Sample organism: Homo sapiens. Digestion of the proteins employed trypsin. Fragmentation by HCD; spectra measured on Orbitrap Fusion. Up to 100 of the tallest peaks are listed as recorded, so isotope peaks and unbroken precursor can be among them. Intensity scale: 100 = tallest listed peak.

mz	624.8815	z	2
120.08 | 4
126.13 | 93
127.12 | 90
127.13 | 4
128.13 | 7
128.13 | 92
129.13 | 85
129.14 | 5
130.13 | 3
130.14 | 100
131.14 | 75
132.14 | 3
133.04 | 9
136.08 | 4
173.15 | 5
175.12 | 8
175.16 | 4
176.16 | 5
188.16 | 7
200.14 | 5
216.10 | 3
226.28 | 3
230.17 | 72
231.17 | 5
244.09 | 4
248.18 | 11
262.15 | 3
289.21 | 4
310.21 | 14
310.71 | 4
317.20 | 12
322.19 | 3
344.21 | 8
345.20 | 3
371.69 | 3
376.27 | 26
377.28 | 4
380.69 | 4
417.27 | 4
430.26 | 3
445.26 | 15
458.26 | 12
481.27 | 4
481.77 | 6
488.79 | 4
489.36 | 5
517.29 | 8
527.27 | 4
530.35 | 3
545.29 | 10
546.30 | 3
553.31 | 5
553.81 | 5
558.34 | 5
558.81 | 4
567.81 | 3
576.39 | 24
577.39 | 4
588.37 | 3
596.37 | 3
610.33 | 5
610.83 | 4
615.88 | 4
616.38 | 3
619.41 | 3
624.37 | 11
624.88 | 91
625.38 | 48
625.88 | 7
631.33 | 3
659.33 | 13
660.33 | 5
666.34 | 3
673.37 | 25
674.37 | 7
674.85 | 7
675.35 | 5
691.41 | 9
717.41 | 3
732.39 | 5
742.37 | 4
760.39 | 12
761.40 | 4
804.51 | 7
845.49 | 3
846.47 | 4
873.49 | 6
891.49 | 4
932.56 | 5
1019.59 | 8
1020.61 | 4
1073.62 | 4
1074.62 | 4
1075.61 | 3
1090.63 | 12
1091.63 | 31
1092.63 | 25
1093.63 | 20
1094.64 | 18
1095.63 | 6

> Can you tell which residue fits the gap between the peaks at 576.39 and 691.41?
The interval measures 115.02 and matches aspartate (D), residue mass 115.03.

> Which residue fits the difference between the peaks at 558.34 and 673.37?
Peak-to-peak difference 115.03; matches aspartate (D), residue mass 115.03.

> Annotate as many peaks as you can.
126.13 -> reporter ion, 127.12 -> reporter ion, 127.13 -> reporter ion, 128.13 -> reporter ion, 128.13 -> reporter ion, 129.13 -> reporter ion, 129.14 -> reporter ion, 130.13 -> reporter ion, 130.14 -> reporter ion, 131.14 -> reporter ion, 132.14 -> reporter ion isotope, 230.17 -> whole tag, 231.17 -> whole tag isotope, 289.21 -> a1, 317.20 -> b1, 376.27 -> y1, 377.28 -> y1 isotope, 417.27 -> a2, 445.26 -> b2, 489.36 -> y2, 530.35 -> a3, 558.34 -> b3, 576.39 -> y3, 577.39 -> y3 isotope, 615.88 -> p-H2O++, 616.38 -> p-H2O++ isotope, 624.88 -> p++, 625.38 -> p++ isotope, 673.37 -> b4, 674.37 -> b4 isotope, 691.41 -> y4, 845.49 -> a6, 873.49 -> b6, 932.56 -> y6

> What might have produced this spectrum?
(+229.16)-SQLDSLK(+229.16) (99%)

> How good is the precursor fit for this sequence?
Calculated m/z: 624.8818; error: -0.5 ppm.